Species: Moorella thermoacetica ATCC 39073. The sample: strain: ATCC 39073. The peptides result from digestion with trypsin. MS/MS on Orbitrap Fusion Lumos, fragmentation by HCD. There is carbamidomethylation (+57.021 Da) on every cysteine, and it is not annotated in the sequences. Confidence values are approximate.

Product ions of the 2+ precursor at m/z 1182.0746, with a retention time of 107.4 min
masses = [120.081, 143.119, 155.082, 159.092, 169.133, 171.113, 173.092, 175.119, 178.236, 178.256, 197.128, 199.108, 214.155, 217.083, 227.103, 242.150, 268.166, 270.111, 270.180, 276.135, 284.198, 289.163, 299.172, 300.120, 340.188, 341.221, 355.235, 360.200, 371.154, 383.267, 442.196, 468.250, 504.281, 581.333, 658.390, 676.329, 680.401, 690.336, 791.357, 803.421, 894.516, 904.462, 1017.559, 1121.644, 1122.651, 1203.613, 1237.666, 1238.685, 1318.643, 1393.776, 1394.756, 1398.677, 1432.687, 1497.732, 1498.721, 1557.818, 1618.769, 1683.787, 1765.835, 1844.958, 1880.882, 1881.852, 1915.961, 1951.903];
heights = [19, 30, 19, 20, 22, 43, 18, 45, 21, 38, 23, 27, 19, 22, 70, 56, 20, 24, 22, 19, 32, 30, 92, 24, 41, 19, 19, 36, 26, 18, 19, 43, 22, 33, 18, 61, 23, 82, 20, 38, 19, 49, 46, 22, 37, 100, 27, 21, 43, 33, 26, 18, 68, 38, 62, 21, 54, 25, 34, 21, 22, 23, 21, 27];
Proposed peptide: GLQIADFWNDGELTLGCIAGGR, very strong, 99%
Modified residues: only the fixed ones; Elemental formula: C103H159N29O33S; Calculated monoisotopic mass: 2362.1376 Da; Precursor error: -1.2 ppm; Matched intensity: 45%; Cleavages seen: 15 of 21; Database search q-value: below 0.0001; Neutral mass: 2362.135 Da; Order not shown by the fragments: G1-L2, A5-D6, G11-E12, G16-I18
Assignments:
- 175.119: y(1)+
- 289.163: y(3)+
- 360.200: y(4)+
- 690.336: y(7)+
- 803.421: y(8)+
- 904.462: y(9)+
- 1017.559: y(10)+
- 1203.613: y(12)+
- 1318.643: y(13)+
- 1432.687: y(14)+
- 1618.769: y(15)+
- 1765.835: y(16)+
- 1951.903: y(18)+
- 171.113: b(2)+
- 299.172: b(3)+
- 143.119: a(2)+
- 214.155: int. LQ-CO
- 242.150: int. LQ
- 355.235: int. LQI
- 120.081: imm(F)
- 159.092: imm(W)